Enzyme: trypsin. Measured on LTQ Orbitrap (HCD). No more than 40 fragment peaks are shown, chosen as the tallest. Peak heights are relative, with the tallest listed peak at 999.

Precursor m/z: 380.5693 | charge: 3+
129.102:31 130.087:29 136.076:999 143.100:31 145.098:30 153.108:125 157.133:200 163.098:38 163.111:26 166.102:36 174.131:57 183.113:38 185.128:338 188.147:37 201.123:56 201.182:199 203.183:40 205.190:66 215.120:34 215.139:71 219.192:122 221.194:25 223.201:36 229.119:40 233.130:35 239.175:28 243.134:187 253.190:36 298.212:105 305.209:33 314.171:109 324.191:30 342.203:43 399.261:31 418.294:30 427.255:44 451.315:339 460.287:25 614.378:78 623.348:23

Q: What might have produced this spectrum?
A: LALEVYK[+304.2054]
Confidence in the match: 98%

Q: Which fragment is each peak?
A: 136.076 [imm. Y], 157.133 [a2], 185.128 [b2], 201.123 [EV-CO internal], 215.139 [LE-CO internal], 229.119 [EV internal], 243.134 [LE internal], 298.212 [b3], 314.171 [ALE internal], 324.191 [LEV-H2O internal], 342.203 [LEV internal], 399.261 [a4], 427.255 [b4], 451.315 [y1], 614.378 [y2]